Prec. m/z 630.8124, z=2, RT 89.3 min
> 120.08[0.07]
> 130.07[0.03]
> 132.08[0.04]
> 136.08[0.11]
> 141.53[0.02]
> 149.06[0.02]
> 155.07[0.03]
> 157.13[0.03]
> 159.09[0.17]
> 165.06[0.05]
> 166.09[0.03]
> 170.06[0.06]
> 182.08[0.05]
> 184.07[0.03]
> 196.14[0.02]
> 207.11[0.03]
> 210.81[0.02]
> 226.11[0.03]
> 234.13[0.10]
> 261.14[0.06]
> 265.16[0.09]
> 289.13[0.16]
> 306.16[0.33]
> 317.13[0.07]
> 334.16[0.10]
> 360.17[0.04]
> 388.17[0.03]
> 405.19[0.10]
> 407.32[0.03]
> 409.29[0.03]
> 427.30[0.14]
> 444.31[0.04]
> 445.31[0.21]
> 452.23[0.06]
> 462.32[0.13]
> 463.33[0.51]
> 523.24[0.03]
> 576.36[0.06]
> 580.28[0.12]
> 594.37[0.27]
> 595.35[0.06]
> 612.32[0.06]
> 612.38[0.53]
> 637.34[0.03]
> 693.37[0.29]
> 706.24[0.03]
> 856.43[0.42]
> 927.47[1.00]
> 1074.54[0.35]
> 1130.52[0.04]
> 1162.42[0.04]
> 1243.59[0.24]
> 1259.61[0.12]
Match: WFAYIQNRY 99%
Elemental formula: C62H81N15O14; Explained intensity: 47%; Bonds covered: 7 of 8; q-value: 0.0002; Protein match: Stromal interaction molecule 1 (STIM1, Q13586); Position in protein: 228-236; Observed mass: 1259.610 Da; Order not fixed by the main ion series: N7-R8
Fragment matches:
* 182.08 = y(1)
* 452.23 = y(3)
* 580.28 = y(4)
* 693.37 = y(5)
* 856.43 = y(6)
* 927.47 = y(7)
* 1074.54 = y(8)
* 334.16 = b(2)
* 405.19 = b(3)
* 306.16 = a(2)
* 120.08 = imm. F
* 136.08 = imm. Y
* 159.09 = imm. W

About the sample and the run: The specimen is from Homo sapiens. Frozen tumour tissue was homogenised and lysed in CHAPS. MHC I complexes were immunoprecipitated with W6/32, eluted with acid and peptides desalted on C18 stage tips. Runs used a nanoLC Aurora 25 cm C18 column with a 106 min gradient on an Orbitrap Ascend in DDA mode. Recorded for this sample: material: primary tumor tissue (colon); clinical group: gastrointestinal stromal tumor; extract: HLA class I peptides (W6/32 immunoprecipitation). The peptides under study were measured in the absence of a protease digestion step. Spectra were acquired on Orbitrap Ascend.